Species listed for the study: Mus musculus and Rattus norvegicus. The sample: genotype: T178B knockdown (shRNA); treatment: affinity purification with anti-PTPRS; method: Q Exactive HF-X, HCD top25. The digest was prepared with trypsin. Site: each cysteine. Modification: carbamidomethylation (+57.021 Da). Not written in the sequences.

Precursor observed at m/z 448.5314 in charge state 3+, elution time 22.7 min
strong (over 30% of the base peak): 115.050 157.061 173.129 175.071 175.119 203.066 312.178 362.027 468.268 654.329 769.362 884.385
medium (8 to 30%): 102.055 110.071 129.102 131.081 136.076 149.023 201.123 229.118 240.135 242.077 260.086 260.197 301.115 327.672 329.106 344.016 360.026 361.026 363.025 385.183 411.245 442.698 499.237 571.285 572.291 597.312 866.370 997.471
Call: SDGSLDDGEGVHR
Match confidence: secure
Modified residues: none | Molecular formula: C52H82N18O24 | Precursor error: -1.9 ppm | Cleavages seen: 11 of 12 | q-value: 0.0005 | Neutral mass: 1342.572 Da | Stretches of unproven order: S1-D2
Labelled peaks: 884.385 y8; 468.268 y4; 203.066 b2; 654.329 y6; 175.071 a2; 175.119 y1; 769.362 y7; 312.178 y2; 173.129 int SL-CO; 260.086 b3; 201.123 int SL; 442.698 y8(2+); 499.237 y9(2+); 385.183 y7(2+); 242.077 b3-H2O; 329.106 b4-H2O; 229.118 int LD; 102.055 imm. E; 597.312 y5; 866.370 y8-H2O; 327.672 y6(2+); 110.071 imm. H; 411.245 y3; 997.471 y9